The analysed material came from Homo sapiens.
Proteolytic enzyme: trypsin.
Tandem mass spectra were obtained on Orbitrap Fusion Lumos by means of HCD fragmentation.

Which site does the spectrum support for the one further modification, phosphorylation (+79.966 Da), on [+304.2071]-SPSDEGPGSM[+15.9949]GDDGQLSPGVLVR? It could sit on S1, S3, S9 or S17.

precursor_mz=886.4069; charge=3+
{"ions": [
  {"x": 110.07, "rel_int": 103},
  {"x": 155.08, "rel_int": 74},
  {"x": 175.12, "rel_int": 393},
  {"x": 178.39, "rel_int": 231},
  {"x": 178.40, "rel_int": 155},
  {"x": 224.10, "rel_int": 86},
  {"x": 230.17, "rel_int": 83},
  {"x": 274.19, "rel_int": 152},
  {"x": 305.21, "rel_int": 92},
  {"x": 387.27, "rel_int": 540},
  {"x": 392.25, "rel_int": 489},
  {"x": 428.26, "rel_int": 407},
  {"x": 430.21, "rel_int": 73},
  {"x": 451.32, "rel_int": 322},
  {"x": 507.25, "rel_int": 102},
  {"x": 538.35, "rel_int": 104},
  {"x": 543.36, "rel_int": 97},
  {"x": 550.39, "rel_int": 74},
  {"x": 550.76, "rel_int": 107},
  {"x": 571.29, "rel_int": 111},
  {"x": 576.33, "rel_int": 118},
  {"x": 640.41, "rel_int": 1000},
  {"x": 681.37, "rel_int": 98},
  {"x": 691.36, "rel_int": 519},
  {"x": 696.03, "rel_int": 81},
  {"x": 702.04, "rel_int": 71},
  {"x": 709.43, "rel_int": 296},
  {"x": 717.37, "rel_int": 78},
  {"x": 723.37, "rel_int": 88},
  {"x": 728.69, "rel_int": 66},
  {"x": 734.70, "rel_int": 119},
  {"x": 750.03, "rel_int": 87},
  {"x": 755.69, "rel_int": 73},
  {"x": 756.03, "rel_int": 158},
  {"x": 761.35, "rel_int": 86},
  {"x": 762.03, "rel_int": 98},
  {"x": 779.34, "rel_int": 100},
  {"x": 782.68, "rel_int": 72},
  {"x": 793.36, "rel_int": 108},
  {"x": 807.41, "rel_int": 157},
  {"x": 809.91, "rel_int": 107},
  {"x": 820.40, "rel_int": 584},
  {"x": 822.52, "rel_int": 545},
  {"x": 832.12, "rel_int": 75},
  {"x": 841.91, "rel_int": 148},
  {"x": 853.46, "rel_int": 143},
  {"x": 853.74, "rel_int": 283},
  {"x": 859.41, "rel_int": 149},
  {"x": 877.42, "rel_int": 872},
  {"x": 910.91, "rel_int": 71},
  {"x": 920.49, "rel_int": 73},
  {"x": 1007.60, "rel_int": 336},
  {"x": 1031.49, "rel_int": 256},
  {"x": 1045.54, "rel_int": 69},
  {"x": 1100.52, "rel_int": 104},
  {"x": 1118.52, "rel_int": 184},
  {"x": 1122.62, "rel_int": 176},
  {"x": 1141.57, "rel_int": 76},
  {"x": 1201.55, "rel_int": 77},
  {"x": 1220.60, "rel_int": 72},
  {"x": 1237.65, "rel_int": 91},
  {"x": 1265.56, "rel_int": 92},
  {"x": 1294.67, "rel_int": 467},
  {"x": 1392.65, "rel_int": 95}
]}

Position of the modification: S17. Written out: [+304.2071]-SPSDEGPGSM[+15.9949]GDDGQLS[+79.9663]PGVLVR. Fits S17, not S9: y7 at 807.41, b9 at 1118.52 and y13 at 1392.65. Placement on S17 fits b4 at 691.36, b5 at 820.40 and b6 at 877.42; placement on S3 does not. Compatible with b4 at 691.36, b5 at 820.40 and b6 at 877.42: S17. Not compatible: S1.

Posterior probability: 0.99
Fragment matches: 175.12 y1 +R, 274.19 y2 +V, 387.27 y3 +L, 543.36 y5 +GV, 640.41 y6 +P, 807.41 y7 +S[+79.9663], 920.49 y8 +L, 1220.60 y11 +DGQ, 1392.65 y13 +GD, 392.25 b1 +[+304.2071]-S, 576.33 b3 +PS, 691.36 b4 +D, 820.40 b5 +E, 877.42 b6 +G, 1031.49 b8 +PG, 1118.52 b9 +S, 1265.56 b10 +M[+15.9949], 709.43 y7-H3PO4, 822.52 y8-H3PO4, 1007.60 y10-H3PO4, 1122.62 y11-H3PO4, 1237.65 y12-H3PO4, 1294.67 y13-H3PO4, 841.91 y17-H3PO4++, 859.41 b6-H2O, 1100.52 b9-H2O, 853.74 p-H3PO4+++, 155.08 int. GP, 305.21 whole tag